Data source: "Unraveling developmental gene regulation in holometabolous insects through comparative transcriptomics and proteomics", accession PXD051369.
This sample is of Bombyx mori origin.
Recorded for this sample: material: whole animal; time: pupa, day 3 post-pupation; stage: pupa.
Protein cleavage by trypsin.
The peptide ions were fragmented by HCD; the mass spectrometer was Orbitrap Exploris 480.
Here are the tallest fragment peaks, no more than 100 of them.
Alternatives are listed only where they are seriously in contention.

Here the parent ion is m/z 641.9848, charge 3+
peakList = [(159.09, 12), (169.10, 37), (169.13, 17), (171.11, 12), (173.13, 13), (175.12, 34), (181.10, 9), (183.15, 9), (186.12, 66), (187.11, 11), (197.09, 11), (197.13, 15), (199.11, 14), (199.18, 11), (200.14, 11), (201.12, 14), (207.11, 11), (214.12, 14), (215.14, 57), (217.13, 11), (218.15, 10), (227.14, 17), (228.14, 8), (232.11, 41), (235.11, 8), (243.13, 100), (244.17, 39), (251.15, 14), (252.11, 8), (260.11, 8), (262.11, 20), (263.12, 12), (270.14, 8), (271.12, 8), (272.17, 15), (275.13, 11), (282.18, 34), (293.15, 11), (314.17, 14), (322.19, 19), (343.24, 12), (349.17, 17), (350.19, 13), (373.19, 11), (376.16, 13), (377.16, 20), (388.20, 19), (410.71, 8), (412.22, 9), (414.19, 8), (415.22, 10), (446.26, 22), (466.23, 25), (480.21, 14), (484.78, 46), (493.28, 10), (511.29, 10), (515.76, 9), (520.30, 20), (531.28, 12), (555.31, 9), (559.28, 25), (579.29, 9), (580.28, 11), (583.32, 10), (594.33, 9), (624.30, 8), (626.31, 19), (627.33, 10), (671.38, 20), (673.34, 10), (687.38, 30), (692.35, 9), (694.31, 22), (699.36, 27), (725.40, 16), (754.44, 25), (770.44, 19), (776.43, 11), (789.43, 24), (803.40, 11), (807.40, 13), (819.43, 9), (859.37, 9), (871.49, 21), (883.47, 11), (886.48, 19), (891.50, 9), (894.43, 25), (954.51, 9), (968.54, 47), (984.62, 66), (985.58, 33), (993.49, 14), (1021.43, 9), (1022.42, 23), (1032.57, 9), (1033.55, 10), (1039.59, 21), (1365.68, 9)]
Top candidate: LNH[Carbamidomethyl]HPFQVSIDVMSDK
Estimated confidence: 0.15
Alternatives: LNHH[Carbamidomethyl]PFQVSIDVMSDK 0.15; [Carbamidomethyl]-LNHHPFQVSIDVMSDK 0.05
Explained peaks for the first candidate: 349.17 is y(3), 480.21 is y(4), 579.29 is y(5), 694.31 is y(6), 807.40 is y(7), 894.43 is y(8), 993.49 is y(9), 1365.68 is y(12), 228.14 is b(2), 559.28 is b(4), 803.40 is b(6), 466.23 is b(7) 2+, 515.76 is b(8) 2+, 673.34 is b(11) 2+, 200.14 is a(2), 531.28 is a(4)